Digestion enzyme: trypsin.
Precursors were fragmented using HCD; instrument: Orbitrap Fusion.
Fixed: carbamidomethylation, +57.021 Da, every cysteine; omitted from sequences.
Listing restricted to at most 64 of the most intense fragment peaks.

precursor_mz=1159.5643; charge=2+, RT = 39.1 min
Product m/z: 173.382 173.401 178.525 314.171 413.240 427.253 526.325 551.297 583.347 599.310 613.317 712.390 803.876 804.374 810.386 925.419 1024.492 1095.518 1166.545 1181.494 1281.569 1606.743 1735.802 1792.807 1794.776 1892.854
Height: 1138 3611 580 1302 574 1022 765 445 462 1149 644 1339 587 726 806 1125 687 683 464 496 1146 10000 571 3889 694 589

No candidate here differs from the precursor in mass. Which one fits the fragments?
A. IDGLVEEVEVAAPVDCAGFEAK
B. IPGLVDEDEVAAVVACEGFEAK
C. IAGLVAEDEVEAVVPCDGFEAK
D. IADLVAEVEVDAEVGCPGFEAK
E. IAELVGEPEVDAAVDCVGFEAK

E, namely IAELVGEPEVDAAVDCVGFEAK.

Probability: 0.99
Annotated peaks: y7 810.386, y8 +D 925.419, y10 +AV 1095.518, y11 +A 1166.545, y12 +D 1281.569, y15 +PEV 1606.743, y15 2+ 803.876, y16 +E 1735.802, y17 +G 1792.807, b3 +IAE 314.171, b4 +L 427.253, b5 +V 526.325, b6 +G 583.347, b7 +E 712.390, int(AELV) 413.240, y15 2+ isotope 804.374